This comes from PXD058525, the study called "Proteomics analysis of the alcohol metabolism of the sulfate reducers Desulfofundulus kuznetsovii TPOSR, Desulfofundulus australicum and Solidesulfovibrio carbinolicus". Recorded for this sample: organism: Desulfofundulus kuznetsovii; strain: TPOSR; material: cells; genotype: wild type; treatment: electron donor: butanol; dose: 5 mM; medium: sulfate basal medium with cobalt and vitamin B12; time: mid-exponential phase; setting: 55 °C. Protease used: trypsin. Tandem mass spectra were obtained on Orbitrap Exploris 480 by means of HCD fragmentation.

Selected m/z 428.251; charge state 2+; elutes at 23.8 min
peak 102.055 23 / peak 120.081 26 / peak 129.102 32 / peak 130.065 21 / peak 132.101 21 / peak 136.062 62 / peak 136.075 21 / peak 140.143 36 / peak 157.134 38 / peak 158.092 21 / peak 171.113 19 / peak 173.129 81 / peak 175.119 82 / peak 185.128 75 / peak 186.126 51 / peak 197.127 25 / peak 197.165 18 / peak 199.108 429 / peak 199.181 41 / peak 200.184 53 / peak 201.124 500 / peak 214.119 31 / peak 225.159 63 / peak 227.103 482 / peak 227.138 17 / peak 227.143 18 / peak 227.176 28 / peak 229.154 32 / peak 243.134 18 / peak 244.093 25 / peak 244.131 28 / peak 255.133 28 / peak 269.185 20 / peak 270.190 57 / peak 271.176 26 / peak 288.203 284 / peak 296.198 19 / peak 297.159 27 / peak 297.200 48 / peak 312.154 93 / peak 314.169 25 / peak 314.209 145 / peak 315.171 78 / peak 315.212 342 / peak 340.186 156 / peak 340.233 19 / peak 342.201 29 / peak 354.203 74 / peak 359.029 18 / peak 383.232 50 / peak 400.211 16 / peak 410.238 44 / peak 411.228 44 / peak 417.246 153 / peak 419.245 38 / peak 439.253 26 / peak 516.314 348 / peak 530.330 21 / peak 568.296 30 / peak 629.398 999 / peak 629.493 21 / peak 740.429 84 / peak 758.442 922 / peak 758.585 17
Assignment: PELVEIR (about even, 50%); alternatively PELVELR (about even, 50%)
The sequence fits with Ile and with Leu.
Measured neutral mass: 854.487 Da
Peaks accounted for, assuming the first:
mz,ion
175.119,y1
288.203,y2
417.246,y3
516.314,y4
629.398,y5
758.442,y6
227.103,b2
340.186,b3
439.253,b4
568.296,b5
158.092,y1-NH3
271.176,y2-NH3
740.429,y6-H2O
199.108,a2
419.245,precursor-H2O 2+
243.134,int(EL)
342.201,int(ELV)
102.055,imm. E